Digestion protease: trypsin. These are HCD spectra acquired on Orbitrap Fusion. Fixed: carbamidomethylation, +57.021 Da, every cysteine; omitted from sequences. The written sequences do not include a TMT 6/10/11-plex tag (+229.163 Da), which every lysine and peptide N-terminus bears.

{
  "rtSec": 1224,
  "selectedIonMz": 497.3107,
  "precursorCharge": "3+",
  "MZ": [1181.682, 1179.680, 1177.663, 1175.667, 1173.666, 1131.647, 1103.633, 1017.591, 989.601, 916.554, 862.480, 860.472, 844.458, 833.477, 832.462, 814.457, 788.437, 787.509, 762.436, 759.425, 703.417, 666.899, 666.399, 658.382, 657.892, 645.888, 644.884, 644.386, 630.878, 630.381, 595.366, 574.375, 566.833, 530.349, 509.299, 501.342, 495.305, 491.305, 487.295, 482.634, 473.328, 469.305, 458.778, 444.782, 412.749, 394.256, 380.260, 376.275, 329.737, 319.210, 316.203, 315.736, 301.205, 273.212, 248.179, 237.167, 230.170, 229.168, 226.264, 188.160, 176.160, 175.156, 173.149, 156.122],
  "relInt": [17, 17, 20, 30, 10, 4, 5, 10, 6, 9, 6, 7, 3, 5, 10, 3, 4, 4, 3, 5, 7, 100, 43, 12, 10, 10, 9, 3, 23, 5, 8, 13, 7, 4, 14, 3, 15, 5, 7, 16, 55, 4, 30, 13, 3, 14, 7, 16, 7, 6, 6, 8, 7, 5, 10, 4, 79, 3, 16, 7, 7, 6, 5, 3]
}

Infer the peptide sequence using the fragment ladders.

The precursor has m/z 497.3107 and charge 3+, which gives a neutral mass of 1488.910 Da.

y ladder (C-terminus first), start = water + proton (19.018):
y1 376.275: +357.257 = K(+229.16)
y2 473.328: +97.053 = P
y3 574.375: +101.047 = T
y4 703.417: +129.042 = E
y5 832.462: +129.045 = E
Remaining mass between the last y ion and MH+: 657.46 = a mass that would fit A + K(+229.16), after taking off the terminal +229.16

The b ladder begins at 1.007 (a proton) and is read from the N-terminus:
b1 301.205: +300.198 = A with the terminal +229.16
b3 787.509: +486.304 = a mass that would fit E + K(+229.16)
b4 916.554: +129.045 = E
b5 1017.591: +101.037 = T
Final b -> MH+ less water: 454.32 = a mass that would fit K(+229.16) + P

b 301.205 plus y 832.462 differs from the neutral mass plus two protons by 357.26 = K(+229.16)

The sequence assigned to this spectrum is AKEETPK, and its computed mass is 1488.912 Da.

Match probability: 0.99
Fragment annotation:
230.170  intact tag
237.167  y2++
273.212  a1
301.205  b1
329.737  b2++
376.275  y1
394.256  b3++
458.778  b4++
473.328  y2
491.305  precursor-H2O+++
509.299  b5++
574.375  y3
595.366  y6++
703.417  y4
787.509  b3
814.457  y5-H2O
832.462  y5
916.554  b4
989.601  a5
1017.591  b5